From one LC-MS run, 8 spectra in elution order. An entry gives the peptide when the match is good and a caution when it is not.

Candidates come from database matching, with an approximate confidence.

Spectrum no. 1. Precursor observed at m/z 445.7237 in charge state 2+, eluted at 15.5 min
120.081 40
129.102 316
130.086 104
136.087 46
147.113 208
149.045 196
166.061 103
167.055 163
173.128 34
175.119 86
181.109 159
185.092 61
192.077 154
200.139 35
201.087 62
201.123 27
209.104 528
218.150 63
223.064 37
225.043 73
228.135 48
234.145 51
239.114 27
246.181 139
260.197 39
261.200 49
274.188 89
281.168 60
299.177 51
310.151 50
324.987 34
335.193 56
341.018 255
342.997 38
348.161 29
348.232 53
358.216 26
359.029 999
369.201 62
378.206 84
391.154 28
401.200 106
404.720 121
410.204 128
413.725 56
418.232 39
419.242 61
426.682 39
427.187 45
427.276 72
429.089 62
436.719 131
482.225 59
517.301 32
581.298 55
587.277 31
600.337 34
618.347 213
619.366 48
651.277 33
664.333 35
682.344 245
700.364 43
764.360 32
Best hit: AHTVM[Oxidation]TSK, probability 0.99
Calculated mass: 889.4328 Da | Precursor error: +0.1 ppm | Share of listed intensity explained: 41%
Peak identities:
120.081 40 unknown
129.102 316 y1-H2O
130.086 104 y1-NH3
136.087 46 unknown
147.113 208 y1
149.045 196 unknown
166.061 103 unknown
167.055 163 unknown
173.128 34 unknown
175.119 86 unknown
181.109 159 a2
185.092 61 unknown
192.077 154 unknown
200.139 35 unknown
201.087 62 unknown
201.123 27 unknown
209.104 528 b2
218.150 63 unknown
223.064 37 unknown
225.043 73 unknown
228.135 48 unknown
234.145 51 y2
239.114 27 unknown
246.181 139 unknown
260.197 39 unknown
261.200 49 unknown
274.188 89 unknown
281.168 60 unknown
299.177 51 unknown
310.151 50 b3
324.987 34 unknown
335.193 56 y3
341.018 255 unknown
342.997 38 unknown
348.161 29 internal TVM[Oxidation]
348.232 53 unknown
358.216 26 unknown
359.029 999 unknown
369.201 62 unknown
378.206 84 y7-CH4SO^2
391.154 28 unknown
401.200 106 y7-H2O^2
404.720 121 unknown
410.204 128 y7^2
413.725 56 precursor-CH4SO^2
418.232 39 y4-CH4SO
419.242 61 unknown
426.682 39 unknown
427.187 45 unknown
427.276 72 unknown
429.089 62 unknown
436.719 131 precursor-H2O^2
482.225 59 y4
517.301 32 y5-CH4SO
581.298 55 y5
587.277 31 unknown
600.337 34 unknown
618.347 213 y6-CH4SO
619.366 48 unknown
651.277 33 unknown
664.333 35 y6-H2O
682.344 245 y6
700.364 43 unknown
764.360 32 unknown

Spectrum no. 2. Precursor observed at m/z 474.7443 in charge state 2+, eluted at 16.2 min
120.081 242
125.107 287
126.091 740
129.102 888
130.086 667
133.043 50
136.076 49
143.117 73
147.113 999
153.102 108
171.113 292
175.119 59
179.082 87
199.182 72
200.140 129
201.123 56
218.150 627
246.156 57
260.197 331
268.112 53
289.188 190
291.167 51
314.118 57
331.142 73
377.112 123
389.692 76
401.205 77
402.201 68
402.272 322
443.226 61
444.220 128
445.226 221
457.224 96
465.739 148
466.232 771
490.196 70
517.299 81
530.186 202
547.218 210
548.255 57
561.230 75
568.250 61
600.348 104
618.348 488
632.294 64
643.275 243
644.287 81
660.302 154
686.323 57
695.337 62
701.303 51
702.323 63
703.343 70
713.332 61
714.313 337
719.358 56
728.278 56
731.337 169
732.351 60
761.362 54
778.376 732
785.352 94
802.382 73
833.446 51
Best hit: [Acetyl]-KC[Carbamidomethyl]TDLAAK, probability 0.90
Calculated mass: 947.4746 Da | Precursor error: -0.6 ppm | Share of listed intensity explained: 68%
Peak identities:
120.081 242 unknown
125.107 287 unknown
126.091 740 unknown
129.102 888 y1-H2O
130.086 667 y1-NH3
133.043 50 Imm-C(cam)
136.076 49 unknown
143.117 73 a1
147.113 999 y1
153.102 108 unknown
171.113 292 b1
175.119 59 unknown
179.082 87 unknown
199.182 72 unknown
200.140 129 y2-H2O
201.123 56 y2-NH3
218.150 627 y2
246.156 57 unknown
260.197 331 unknown
268.112 53 unknown
289.188 190 y3
291.167 51 unknown
314.118 57 b2-NH3
331.142 73 b2
377.112 123 internal C[Carbamidomethyl]TD
389.692 76 y7^2
401.205 77 internal TDLA
402.201 68 unknown
402.272 322 y4
443.226 61 unknown
444.220 128 unknown
445.226 221 unknown
457.224 96 unknown
465.739 148 precursor-H2O^2
466.232 771 precursor-NH3^2
490.196 70 internal C[Carbamidomethyl]TDL
517.299 81 y5
530.186 202 unknown
547.218 210 b4
548.255 57 unknown
561.230 75 unknown
568.250 61 unknown
600.348 104 unknown
618.348 488 y6
632.294 64 unknown
643.275 243 b5-NH3
644.287 81 unknown
660.302 154 b5
686.323 57 unknown
695.337 62 unknown
701.303 51 unknown
702.323 63 unknown
703.343 70 a6
713.332 61 b6-H2O
714.313 337 b6-NH3
719.358 56 unknown
728.278 56 unknown
731.337 169 b6
732.351 60 unknown
761.362 54 unknown
778.376 732 y7
785.352 94 b7-NH3
802.382 73 b7
833.446 51 unknown

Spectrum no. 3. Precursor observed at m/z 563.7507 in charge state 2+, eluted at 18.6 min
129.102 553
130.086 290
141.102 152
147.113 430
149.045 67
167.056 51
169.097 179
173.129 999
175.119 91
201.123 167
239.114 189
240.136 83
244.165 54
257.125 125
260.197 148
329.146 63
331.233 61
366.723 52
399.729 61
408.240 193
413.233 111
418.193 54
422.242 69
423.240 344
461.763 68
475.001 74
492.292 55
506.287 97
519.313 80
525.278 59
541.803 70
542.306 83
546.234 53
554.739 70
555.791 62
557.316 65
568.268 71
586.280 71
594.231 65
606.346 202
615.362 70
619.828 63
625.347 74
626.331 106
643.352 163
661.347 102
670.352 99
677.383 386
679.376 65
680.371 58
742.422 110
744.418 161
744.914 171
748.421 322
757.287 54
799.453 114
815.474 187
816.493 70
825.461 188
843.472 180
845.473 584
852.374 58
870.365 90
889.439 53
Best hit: HTMGNSEIHT, probability 0.45
Peak identities:
129.102 553 unknown
130.086 290 unknown
141.102 152 unknown
147.113 430 unknown
149.045 67 unknown
167.056 51 unknown
169.097 179 unknown
173.129 999 unknown
175.119 91 unknown
201.123 167 unknown
239.114 189 b2
240.136 83 unknown
244.165 54 unknown
257.125 125 y2
260.197 148 unknown
329.146 63 unknown
331.233 61 unknown
366.723 52 unknown
399.729 61 unknown
408.240 193 unknown
413.233 111 unknown
418.193 54 unknown
422.242 69 unknown
423.240 344 unknown
461.763 68 unknown
475.001 74 unknown
492.292 55 unknown
506.287 97 unknown
519.313 80 unknown
525.278 59 unknown
541.803 70 unknown
542.306 83 unknown
546.234 53 unknown
554.739 70 precursor-H2O^2
555.791 62 unknown
557.316 65 unknown
568.268 71 y5-H2O
586.280 71 y5
594.231 65 unknown
606.346 202 unknown
615.362 70 unknown
619.828 63 unknown
625.347 74 unknown
626.331 106 unknown
643.352 163 unknown
661.347 102 unknown
670.352 99 unknown
677.383 386 unknown
679.376 65 unknown
680.371 58 unknown
742.422 110 unknown
744.418 161 unknown
744.914 171 unknown
748.421 322 unknown
757.287 54 b7
799.453 114 unknown
815.474 187 unknown
816.493 70 unknown
825.461 188 unknown
843.472 180 unknown
845.473 584 unknown
852.374 58 b8-H2O
870.365 90 b8
889.439 53 unknown

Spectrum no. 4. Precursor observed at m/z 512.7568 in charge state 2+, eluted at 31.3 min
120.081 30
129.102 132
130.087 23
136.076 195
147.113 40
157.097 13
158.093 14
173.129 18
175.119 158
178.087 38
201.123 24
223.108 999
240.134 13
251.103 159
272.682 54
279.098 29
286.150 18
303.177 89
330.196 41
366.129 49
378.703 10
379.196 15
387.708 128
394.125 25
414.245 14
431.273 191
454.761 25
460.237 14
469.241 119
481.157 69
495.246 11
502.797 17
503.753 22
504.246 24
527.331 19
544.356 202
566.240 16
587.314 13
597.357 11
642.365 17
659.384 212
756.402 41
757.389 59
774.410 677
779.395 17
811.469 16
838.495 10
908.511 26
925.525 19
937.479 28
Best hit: SYDDIKQR, probability 0.99
Calculated mass: 1023.4985 Da | Precursor error: +0.5 ppm | Share of listed intensity explained: 87% | Source protein: Vitellogenin domain-containing protein (apobb.1, A0A8C4GX89)
Peak identities:
120.081 30 unknown
129.102 132 unknown
130.087 23 unknown
136.076 195 Imm-Y
147.113 40 unknown
157.097 13 unknown
158.093 14 y1-NH3
173.129 18 unknown
175.119 158 y1
178.087 38 unknown
201.123 24 unknown
223.108 999 a2
240.134 13 unknown
251.103 159 b2
272.682 54 y4^2
279.098 29 internal YD
286.150 18 y2-NH3
303.177 89 y2
330.196 41 y5^2
366.129 49 b3
378.703 10 y6-H2O^2
379.196 15 y6-NH3^2
387.708 128 y6^2
394.125 25 internal YDD
414.245 14 y3-NH3
431.273 191 y3
454.761 25 unknown
460.237 14 y7-H2O^2
469.241 119 y7^2
481.157 69 b4
495.246 11 unknown
502.797 17 unknown
503.753 22 precursor-H2O^2
504.246 24 precursor-NH3^2
527.331 19 y4-NH3
544.356 202 y4
566.240 16 unknown
587.314 13 unknown
597.357 11 unknown
642.365 17 unknown
659.384 212 y5
756.402 41 y6-H2O
757.389 59 y6-NH3
774.410 677 y6
779.395 17 unknown
811.469 16 unknown
838.495 10 unknown
908.511 26 unknown
925.525 19 unknown
937.479 28 y7

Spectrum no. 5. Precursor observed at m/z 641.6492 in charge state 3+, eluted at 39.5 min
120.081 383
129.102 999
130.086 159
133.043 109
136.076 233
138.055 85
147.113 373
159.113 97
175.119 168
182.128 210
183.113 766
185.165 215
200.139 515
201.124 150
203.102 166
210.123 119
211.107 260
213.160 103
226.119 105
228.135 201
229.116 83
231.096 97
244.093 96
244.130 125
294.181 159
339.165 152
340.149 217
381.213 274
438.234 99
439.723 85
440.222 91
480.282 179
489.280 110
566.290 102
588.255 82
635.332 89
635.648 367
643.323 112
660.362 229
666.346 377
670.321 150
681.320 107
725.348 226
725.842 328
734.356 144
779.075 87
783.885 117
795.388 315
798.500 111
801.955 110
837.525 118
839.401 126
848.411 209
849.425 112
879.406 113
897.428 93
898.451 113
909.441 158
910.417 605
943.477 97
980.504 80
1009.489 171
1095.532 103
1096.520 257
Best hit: QVEVQDKSVN[Deamidated]EGEVSFK, probability 0.99
Calculated mass: 1921.9269 Da | Precursor error: -0.6 ppm | Share of listed intensity explained: 64%
Peak identities:
120.081 383 Imm-F
129.102 999 y1-H2O
130.086 159 y1-NH3
133.043 109 unknown
136.076 233 unknown
138.055 85 unknown
147.113 373 y1
159.113 97 unknown
175.119 168 unknown
182.128 210 unknown
183.113 766 unknown
185.165 215 unknown
200.139 515 a2
201.124 150 unknown
203.102 166 unknown
210.123 119 b2-H2O
211.107 260 b2-NH3
213.160 103 unknown
226.119 105 unknown
228.135 201 b2
229.116 83 unknown
231.096 97 unknown
244.093 96 internal QD
244.130 125 internal DK
294.181 159 y2
339.165 152 b3-H2O
340.149 217 b3-NH3
381.213 274 y3
438.234 99 b4-H2O
439.723 85 unknown
440.222 91 unknown
480.282 179 y4
489.280 110 unknown
566.290 102 b5-H2O
588.255 82 unknown
635.332 89 unknown
635.648 367 precursor-H2O^3
643.323 112 unknown
660.362 229 unknown
666.346 377 y6
670.321 150 y12^2
681.320 107 b6-H2O
725.348 226 y13-H2O^2
725.842 328 y13-NH3^2
734.356 144 y13^2
779.075 87 unknown
783.885 117 y14^2
795.388 315 y7
798.500 111 unknown
801.955 110 unknown
837.525 118 unknown
839.401 126 y15-H2O^2
848.411 209 y15^2
849.425 112 unknown
879.406 113 unknown
897.428 93 b8-NH3
898.451 113 unknown
909.441 158 unknown
910.417 605 y8
943.477 97 unknown
980.504 80 unknown
1009.489 171 y9
1095.532 103 unknown
1096.520 257 y10

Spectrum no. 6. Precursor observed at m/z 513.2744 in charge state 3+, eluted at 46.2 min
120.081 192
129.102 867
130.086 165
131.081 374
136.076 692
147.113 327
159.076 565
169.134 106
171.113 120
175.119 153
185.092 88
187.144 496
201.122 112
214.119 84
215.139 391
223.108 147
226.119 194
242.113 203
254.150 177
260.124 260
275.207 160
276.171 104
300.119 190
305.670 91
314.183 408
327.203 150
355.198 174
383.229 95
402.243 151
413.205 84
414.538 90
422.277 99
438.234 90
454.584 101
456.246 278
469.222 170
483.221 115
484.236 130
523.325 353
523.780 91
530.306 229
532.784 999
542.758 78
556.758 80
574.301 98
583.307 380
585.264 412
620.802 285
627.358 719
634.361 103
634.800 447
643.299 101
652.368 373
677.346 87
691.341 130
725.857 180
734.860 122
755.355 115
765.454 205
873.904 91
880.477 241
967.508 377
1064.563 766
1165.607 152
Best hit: TGTLTPSDLETFKK, probability 0.75
Peak identities:
120.081 192 Imm-F
129.102 867 y1-H2O
130.086 165 y1-NH3
131.081 374 a2
136.076 692 unknown
147.113 327 y1
159.076 565 b2
169.134 106 unknown
171.113 120 unknown
175.119 153 unknown
185.092 88 internal PS
187.144 496 internal TL-CO
201.122 112 unknown
214.119 84 unknown
215.139 391 internal TL
223.108 147 unknown
226.119 194 unknown
242.113 203 b3-H2O
254.150 177 unknown
260.124 260 b3
275.207 160 y2
276.171 104 internal FK
300.119 190 internal PSD
305.670 91 unknown
314.183 408 unknown
327.203 150 unknown
355.198 174 b4-H2O
383.229 95 y6^2
402.243 151 unknown
413.205 84 internal PSDL
414.538 90 unknown
422.277 99 y3
438.234 90 unknown
454.584 101 unknown
456.246 278 b5-H2O
469.222 170 unknown
483.221 115 unknown
484.236 130 unknown
523.325 353 y4
523.780 91 y9-H2O^2
530.306 229 unknown
532.784 999 y9^2
542.758 78 unknown
556.758 80 unknown
574.301 98 y10-H2O^2
583.307 380 y10^2
585.264 412 unknown
620.802 285 unknown
627.358 719 unknown
634.361 103 y5-H2O
634.800 447 unknown
643.299 101 unknown
652.368 373 y5
677.346 87 unknown
691.341 130 unknown
725.857 180 unknown
734.860 122 unknown
755.355 115 b8-H2O
765.454 205 y6
873.904 91 unknown
880.477 241 y7
967.508 377 y8
1064.563 766 y9
1165.607 152 y10

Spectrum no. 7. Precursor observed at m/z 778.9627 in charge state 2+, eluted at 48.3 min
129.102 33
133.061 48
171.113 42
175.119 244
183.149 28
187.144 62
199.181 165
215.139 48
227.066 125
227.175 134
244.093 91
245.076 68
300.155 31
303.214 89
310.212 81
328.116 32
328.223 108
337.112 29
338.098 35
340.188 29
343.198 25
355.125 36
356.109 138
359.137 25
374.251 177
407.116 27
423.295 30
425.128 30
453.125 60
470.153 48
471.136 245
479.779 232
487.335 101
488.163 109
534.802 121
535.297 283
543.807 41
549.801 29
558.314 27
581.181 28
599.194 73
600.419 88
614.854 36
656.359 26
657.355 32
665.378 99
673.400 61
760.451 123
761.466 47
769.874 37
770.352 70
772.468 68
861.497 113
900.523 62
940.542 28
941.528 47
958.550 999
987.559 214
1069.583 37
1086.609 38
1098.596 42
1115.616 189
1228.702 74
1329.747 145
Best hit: IITLQSQVEQLKR via the M+1 peak, probability 0.99
Calculated mass: 1554.9093 Da | Share of listed intensity explained: 32% | Source protein: B30.2/SPRY domain-containing protein (si:ch211-14a17.10, A0A8P4GA14)
Peak identities:
129.102 33 unknown
133.061 48 unknown
171.113 42 unknown
175.119 244 y1
183.149 28 unknown
187.144 62 unknown
199.181 165 a2
215.139 48 unknown
227.066 125 unknown
227.175 134 b2
244.093 91 unknown
245.076 68 unknown
300.155 31 unknown
303.214 89 y2
310.212 81 b3-H2O
328.116 32 unknown
328.223 108 b3
337.112 29 unknown
338.098 35 unknown
340.188 29 unknown
343.198 25 internal TLQ
355.125 36 unknown
356.109 138 unknown
359.137 25 unknown
374.251 177 unknown
407.116 27 unknown
423.295 30 b4-H2O
425.128 30 unknown
453.125 60 unknown
470.153 48 unknown
471.136 245 unknown
479.779 232 unknown
487.335 101 unknown
488.163 109 unknown
534.802 121 unknown
535.297 283 unknown
543.807 41 unknown
549.801 29 y9-NH3^2
558.314 27 y9^2
581.181 28 unknown
599.194 73 unknown
600.419 88 unknown
614.854 36 y10^2
656.359 26 unknown
657.355 32 unknown
665.378 99 y11^2
673.400 61 y5
760.451 123 unknown
761.466 47 unknown
769.874 37 unknown
770.352 70 unknown
772.468 68 y6
861.497 113 unknown
900.523 62 y7
940.542 28 unknown
941.528 47 unknown
958.550 999 unknown
987.559 214 y8
1069.583 37 unknown
1086.609 38 unknown
1098.596 42 y9-NH3
1115.616 189 y9
1228.702 74 y10
1329.747 145 y11

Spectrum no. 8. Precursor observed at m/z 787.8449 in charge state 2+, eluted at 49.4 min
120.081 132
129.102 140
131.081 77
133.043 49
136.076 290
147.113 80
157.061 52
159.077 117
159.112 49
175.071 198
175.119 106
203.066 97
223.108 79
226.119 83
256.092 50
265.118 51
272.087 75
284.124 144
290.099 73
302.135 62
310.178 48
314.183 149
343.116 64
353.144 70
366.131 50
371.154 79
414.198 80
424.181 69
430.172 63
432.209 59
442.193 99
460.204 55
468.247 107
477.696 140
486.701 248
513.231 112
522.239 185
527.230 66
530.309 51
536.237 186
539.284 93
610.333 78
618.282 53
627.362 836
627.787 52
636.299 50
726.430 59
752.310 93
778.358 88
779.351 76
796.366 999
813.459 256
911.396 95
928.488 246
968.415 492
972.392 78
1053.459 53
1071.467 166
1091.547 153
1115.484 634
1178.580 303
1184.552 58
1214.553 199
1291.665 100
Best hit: ASN[Deamidated]SVFGDPC[Carbamidomethyl]AGTYK, probability 0.98
Calculated mass: 1573.6719 Da | Precursor error: +2.1 ppm | Share of listed intensity explained: 50%
Peak identities:
120.081 132 Imm-F
129.102 140 y1-H2O
131.081 77 a2
133.043 49 Imm-C(cam)
136.076 290 Imm-Y
147.113 80 y1
157.061 52 unknown
159.077 117 b2
159.112 49 unknown
175.071 198 internal SN[Deamidated]-CO
175.119 106 unknown
203.066 97 internal SN[Deamidated]
223.108 79 unknown
226.119 83 unknown
256.092 50 b3-H2O
265.118 51 internal TY
272.087 75 internal SN[Deamidated]S-H2O
284.124 144 internal N[Deamidated]SV-H2O
290.099 73 internal SN[Deamidated]S
302.135 62 internal N[Deamidated]SV
310.178 48 y2
314.183 149 unknown
343.116 64 unknown
353.144 70 unknown
366.131 50 unknown
371.154 79 unknown
414.198 80 unknown
424.181 69 unknown
430.172 63 unknown
432.209 59 a5
442.193 99 b5-H2O
460.204 55 b5
468.247 107 y4
477.696 140 unknown
486.701 248 unknown
513.231 112 unknown
522.239 185 unknown
527.230 66 unknown
530.309 51 unknown
536.237 186 unknown
539.284 93 y5
610.333 78 unknown
618.282 53 unknown
627.362 836 unknown
627.787 52 unknown
636.299 50 unknown
726.430 59 unknown
752.310 93 unknown
778.358 88 y7-H2O
779.351 76 unknown
796.366 999 y7
813.459 256 unknown
911.396 95 y8
928.488 246 unknown
968.415 492 y9
972.392 78 unknown
1053.459 53 unknown
1071.467 166 unknown
1091.547 153 unknown
1115.484 634 y10
1178.580 303 unknown
1184.552 58 unknown
1214.553 199 y11
1291.665 100 unknown

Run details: Species of origin: Dicentrarchus labrax. The sample: material: blood serum. Enzyme used for proteolysis: trypsin. What were the spectra measured on? Orbitrap Exploris 480.